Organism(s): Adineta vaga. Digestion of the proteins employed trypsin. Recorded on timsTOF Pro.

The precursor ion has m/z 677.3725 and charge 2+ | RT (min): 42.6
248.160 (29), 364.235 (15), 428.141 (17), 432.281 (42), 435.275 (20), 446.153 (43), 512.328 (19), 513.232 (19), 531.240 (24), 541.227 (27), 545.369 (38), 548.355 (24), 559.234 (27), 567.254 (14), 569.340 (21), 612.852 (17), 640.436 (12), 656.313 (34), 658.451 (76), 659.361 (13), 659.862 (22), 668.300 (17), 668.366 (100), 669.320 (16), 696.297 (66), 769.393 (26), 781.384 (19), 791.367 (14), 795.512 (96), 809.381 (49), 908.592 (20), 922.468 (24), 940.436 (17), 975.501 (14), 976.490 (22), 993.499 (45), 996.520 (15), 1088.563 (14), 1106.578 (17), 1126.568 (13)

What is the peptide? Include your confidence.
ESDNIHIIALTK
Estimated confidence: 99%

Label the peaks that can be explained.
- 248.16: y2
- 364.24: int(IHI)
- 428.14: b4-H2O
- 432.28: y4
- 435.28: int(HIIA)
- 446.15: b4
- 531.24: a5
- 541.23: b5-H2O
- 545.37: y5
- 559.23: b5
- 569.34: y10++
- 612.85: y11++
- 640.44: y6-H2O
- 658.45: y6
- 668.30: a6
- 668.37: precursor-H2O++
- 696.30: b6
- 781.38: a7
- 791.37: b7-H2O
- 795.51: y7
- 809.38: b7
- 908.59: y8
- 922.47: b8
- 975.50: b9-H2O
- 976.49: b9-NH3
- 993.50: b9
- 1088.56: b10-H2O
- 1106.58: b10

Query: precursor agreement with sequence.
The error is +0.3 ppm relative to the theoretical m/z of 677.3723.

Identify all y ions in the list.
y2, y4, y5, y6, y7, y8, y10 and y11.

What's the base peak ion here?
The m/z 668.366 peak is precursor-H2O++, meaning the whole peptide after loss of water.

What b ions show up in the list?
b4, b5, b6, b7, b8, b9 and b10.